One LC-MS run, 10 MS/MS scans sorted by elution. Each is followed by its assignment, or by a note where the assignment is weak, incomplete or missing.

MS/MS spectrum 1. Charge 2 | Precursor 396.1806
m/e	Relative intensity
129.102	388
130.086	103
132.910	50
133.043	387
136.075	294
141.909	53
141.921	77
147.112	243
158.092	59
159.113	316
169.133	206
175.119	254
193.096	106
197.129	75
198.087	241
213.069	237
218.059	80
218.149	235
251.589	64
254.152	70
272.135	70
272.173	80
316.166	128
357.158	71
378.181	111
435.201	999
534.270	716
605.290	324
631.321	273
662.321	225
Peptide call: C(cam)PVGC(cam)AK, firm
Calculated mass: 790.3466 Da | Peptide ends: one end was not made by the enzyme | Order not fixed by the main ion series: none
Fragment annotation:
ion	m/z
y1 +K	147.112
y2 +A	218.149
y3 +C(cam)	378.181
y4 +G	435.201
y5 +V	534.270
y6 +P	631.321
y6^2	316.166
b3 +C(cam)PV	357.158
y1-H2O	129.102
y1-NH3	130.086
a1	133.043
int. PV-CO	169.133
int. PV	197.129
int. GC(cam)	218.059
int. PVG	254.152

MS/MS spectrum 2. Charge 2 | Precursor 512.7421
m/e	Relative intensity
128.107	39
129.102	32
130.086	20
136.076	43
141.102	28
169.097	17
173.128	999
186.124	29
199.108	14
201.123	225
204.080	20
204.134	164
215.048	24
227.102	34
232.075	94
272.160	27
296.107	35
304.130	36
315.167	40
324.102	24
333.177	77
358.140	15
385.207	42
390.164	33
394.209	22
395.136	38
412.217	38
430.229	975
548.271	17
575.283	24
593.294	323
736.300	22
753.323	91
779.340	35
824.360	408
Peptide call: TVAC(cam)YPEK(cam), tentative; or TVAC(cam)YPE(cam)K, speculative
The peaks do not settle the modification site.
Fragment annotation for the leading candidate:
ion	m/z
y1 +K(cam)	204.134
y2 +E	333.177
y3 +P	430.229
y4 +Y	593.294
y5 +C(cam)	753.323
y6 +A	824.360
b2 +TV	201.123
b3 +A	272.160
y1-H2O	186.124
y2-H2O	315.167
y3-H2O	412.217
y4-H2O	575.283
y5-NH3	736.300
a2	173.128
int. PE-CO	199.108
int. AC(cam)-CO	204.080
int. PE	227.102
int. AC(cam)	232.075
int. C(cam)Y-CO	296.107
int. C(cam)Y	324.102
int. YPE	390.164
int. AC(cam)Y	395.136
imm. Y	136.076

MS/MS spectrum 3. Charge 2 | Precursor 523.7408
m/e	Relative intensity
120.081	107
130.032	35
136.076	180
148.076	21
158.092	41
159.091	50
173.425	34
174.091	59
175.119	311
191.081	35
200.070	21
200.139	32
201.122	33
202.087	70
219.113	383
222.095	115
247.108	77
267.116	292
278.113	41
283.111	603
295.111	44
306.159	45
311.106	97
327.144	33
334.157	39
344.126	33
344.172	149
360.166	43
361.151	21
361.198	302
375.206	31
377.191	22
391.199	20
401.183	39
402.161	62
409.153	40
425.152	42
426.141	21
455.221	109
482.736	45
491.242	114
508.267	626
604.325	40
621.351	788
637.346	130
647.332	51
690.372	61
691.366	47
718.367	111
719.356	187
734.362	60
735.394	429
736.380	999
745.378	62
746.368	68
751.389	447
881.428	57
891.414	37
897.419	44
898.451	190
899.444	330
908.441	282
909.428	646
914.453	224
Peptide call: M(ox)YN(deam)LFWR, firm
Calculated mass: 1045.4691 Da | Source protein: Sestrin-2 (SESN2, P58004) | Location: 439-445 | Organism: Homo sapiens | Order not fixed by the main ion series: none
Fragment annotation:
ion	m/z
y1 +R	175.119
y2 +W	361.198
y3 +F	508.267
y4 +L	621.351
y5 +N(deam)	736.380
y6 +Y	899.444
b2 +M(ox)Y	311.106
y1-NH3	158.092
y2-NH3	344.172
y3-NH3	491.242
y4-NH3	604.325
y5-NH3	719.356
b2-CH4SO	247.108
a2	283.111
int. FW-CO	306.159
int. FW	334.157
imm. F	120.081
imm. Y	136.076
imm. W	159.091

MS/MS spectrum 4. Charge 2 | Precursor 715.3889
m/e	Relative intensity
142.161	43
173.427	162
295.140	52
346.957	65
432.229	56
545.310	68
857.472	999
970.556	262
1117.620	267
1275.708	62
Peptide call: GPSAFIP(ox)VEEVLR, speculative
Fragment annotation:
ion	m/z
y7	857.472
y8 +I	970.556
y9 +F	1117.620
y11 +SA	1275.708
b4-H2O	295.140

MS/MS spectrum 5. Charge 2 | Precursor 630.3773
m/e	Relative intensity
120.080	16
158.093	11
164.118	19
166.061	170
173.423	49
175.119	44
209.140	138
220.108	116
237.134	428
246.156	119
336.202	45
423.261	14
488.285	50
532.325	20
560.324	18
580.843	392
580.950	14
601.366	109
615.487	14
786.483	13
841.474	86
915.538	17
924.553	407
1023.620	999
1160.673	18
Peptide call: VHVN(-nh3)LLLIEAR, speculative; or VHVN(-nh3)LLLLEAR, speculative
Leucine and isoleucine cannot be told apart here.
Fragment annotation for the leading candidate:
ion	m/z
y1 +R	175.119
y2 +A	246.156
y4 +IE	488.285
y5 +L	601.366
y8 +N(-nh3)LL	924.553
y9 +V	1023.620
y10 +H	1160.673
y10^2	580.843
b2 +VH	237.134
b3 +V	336.202
y1-NH3	158.093
a2	209.140
int. VN(-nh3)LL	423.261

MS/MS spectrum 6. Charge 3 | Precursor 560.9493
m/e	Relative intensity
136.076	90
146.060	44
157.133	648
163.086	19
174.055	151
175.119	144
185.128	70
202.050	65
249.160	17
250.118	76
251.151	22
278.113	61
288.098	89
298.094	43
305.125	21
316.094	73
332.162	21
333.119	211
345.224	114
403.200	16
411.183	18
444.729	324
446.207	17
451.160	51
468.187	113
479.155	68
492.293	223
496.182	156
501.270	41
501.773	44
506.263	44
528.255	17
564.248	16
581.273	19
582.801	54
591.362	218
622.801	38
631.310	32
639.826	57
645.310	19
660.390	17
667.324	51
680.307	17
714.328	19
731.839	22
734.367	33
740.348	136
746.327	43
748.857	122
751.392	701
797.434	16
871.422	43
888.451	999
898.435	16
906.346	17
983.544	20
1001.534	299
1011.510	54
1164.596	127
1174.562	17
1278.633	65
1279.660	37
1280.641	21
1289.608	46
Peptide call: AIW(diox)NYIHC(cam)VFGIR, good
Calculated mass: 1679.8242 Da | Source protein: Sestrin-2 (SESN2, P58004) | Location: 392-404 | Organism: Homo sapiens | Order not fixed by the main ion series: A1-I2, G11-I12
Fragment annotation:
ion	m/z
y1 +R	175.119
y3 +GI	345.224
y4 +F	492.293
y5 +V	591.362
y6 +C(cam)	751.392
y7 +H	888.451
y7^2	444.729
y8 +I	1001.534
y8^2	501.270
y9 +Y	1164.596
y9^2	582.801
y10 +N	1278.633
y10^2	639.826
y11^2 +W(diox)	748.857
b2 +AI	185.128
b3 +W(diox)	403.200
b5 +NY	680.307
y6-NH3	734.367
y7-NH3	871.422
y10-NH3^2	631.310
y11-NH3^2	740.348
a2	157.133
int. NY-CO	250.118
int. IH	251.151
int. NY	278.113
int. HC(cam)	298.094
int. W(diox)N-CO	305.125
int. IW(diox)	332.162
int. W(diox)N	333.119
int. IHC(cam)	411.183
int. IW(diox)N	446.207
int. W(diox)NY	496.182
int. NYIH	528.255
imm. Y	136.076
y8^2 iso1	501.773

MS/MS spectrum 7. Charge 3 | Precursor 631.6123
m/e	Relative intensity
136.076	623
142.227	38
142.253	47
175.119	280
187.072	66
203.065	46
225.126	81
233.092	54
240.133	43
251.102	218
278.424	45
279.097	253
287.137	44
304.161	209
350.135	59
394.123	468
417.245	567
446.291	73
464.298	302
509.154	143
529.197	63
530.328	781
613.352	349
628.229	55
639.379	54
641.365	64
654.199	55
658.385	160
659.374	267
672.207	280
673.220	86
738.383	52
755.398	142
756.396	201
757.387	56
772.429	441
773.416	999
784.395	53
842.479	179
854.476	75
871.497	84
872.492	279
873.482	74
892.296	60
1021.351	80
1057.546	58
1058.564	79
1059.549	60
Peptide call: YDDYDYGEVN(deam)QLLER, fair; or YDDYDYGEVNQ(deam)LLER, speculative; or YDDYDYGEVNQLLER selected as M+1, speculative
Fragment annotation for the leading candidate:
ion	m/z
y1 +R	175.119
y2 +E	304.161
y3 +L	417.245
y4 +L	530.328
y5 +Q	658.385
y6 +N(deam)	773.416
y7 +V	872.492
y9 +GE	1058.564
b2 +YD	279.097
b3 +D	394.123
b5 +YD	672.207
b7 +YG	892.296
b8 +E	1021.351
y2-NH3	287.137
y5-NH3	641.365
y6-H2O	755.398
y6-NH3	756.396
y7-H2O	854.476
b5-H2O	654.199
a2	251.102
int. GE	187.072
int. YGE	350.135
int. DDYD	509.154
imm. Y	136.076

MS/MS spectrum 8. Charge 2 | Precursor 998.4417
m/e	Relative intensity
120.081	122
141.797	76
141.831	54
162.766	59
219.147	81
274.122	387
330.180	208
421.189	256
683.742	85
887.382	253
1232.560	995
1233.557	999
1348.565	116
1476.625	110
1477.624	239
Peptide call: LC(cam)FVEDPTFGYEDFTR, good
Calculated mass: 1994.8720 Da | Source protein: Sestrin-2 (SESN2, P58004) | Location: 313-328 | Organism: Homo sapiens | Peptide ends: one end was not made by the enzyme | Order not fixed by the main ion series: L1-C2, E5-D6, P7-F9, G10-R16
Fragment annotation:
ion	m/z
y7	887.382
y10 +PTF	1232.560
y12 +ED	1476.625
b2 +LC(cam)	274.122
b3 +F	421.189
imm. F	120.081
y10 iso1	1233.557

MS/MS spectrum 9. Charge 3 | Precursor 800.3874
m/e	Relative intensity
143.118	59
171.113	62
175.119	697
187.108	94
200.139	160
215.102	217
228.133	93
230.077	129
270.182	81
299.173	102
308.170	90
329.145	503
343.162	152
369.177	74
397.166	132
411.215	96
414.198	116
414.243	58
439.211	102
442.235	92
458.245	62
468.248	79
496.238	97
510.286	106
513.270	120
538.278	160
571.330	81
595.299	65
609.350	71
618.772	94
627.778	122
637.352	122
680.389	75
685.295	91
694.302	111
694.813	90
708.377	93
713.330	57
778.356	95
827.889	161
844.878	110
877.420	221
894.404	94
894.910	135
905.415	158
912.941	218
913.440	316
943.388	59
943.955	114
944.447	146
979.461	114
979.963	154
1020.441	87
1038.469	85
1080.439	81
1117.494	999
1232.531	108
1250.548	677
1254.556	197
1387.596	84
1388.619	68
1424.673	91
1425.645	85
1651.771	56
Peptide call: VDNLAVVMGLHPDYFTSFW(diox)R, tentative
Fragment annotation:
ion	m/z
y1 +R	175.119
y7	1038.469
y9 +PD	1250.548
y10 +H	1387.596
y10^2	694.302
y13^2 +MGL	844.878
y14^2 +V	894.404
y15^2 +V	943.955
y16^2 +A	979.461
b2 +VD	215.102
b3 +N	329.145
b4 +L	442.235
b5 +A	513.270
y7-H2O	1020.441
y9-H2O	1232.531
y10-H2O^2	685.295
b5-NH3	496.238
b6-NH3	595.299
b15-NH3^2	827.889
a2	187.108
int. AVV	270.182
int. NLA	299.173
int. GLH	308.170
int. DNL	343.162
int. DNLA	414.198
int. MGLH	439.211
y14^2 iso1	894.910
y16^2 iso1	979.963

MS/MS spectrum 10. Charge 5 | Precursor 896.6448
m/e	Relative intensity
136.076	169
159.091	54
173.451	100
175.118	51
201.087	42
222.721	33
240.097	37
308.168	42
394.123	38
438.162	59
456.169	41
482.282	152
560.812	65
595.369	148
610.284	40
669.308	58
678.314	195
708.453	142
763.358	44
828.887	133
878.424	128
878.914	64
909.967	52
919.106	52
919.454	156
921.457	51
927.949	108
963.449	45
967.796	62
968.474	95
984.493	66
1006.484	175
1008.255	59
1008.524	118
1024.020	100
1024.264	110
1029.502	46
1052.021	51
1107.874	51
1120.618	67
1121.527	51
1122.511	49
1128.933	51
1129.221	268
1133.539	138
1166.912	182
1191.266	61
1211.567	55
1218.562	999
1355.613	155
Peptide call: EGAESLEQHLGLEALM(ox)SSGRVDNLAVVMGLHPDYFTSFWR selected as M+1, fair; or EGAESLEQHLGLEALM(ox)SSGRVDN(deam)LAVVMGLHPDYFTSFWR, speculative
Either deamidation, or the instrument picked a heavier isotope.
Source protein: Sestrin-2 (SESN2, P58004) | Location: 56-95 | Organism: Homo sapiens
Fragment annotation for the leading candidate:
ion	m/z
y1 +R	175.118
y7	1006.484
y8 +D	1121.527
y9 +P	1218.562
y10 +H	1355.613
y10^2	678.314
y12^2 +GL	763.358
y13^2 +M	828.887
y14^2 +V	878.424
y15^2 +V	927.949
y25^3	967.796
y10-H2O^2	669.308
y15-NH3^2	919.454
b3-H2O	240.097
b5-H2O	456.169
b11-H2O	1133.539
b23-H2O^2	1211.567
int. AE	201.087
imm. Y	136.076
imm. W	159.091

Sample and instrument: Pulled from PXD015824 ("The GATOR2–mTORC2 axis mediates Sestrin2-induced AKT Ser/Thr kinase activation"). The sample was obtained from Homo sapiens. Digestion enzyme: trypsin. Setup: Orbitrap Fusion, HCD.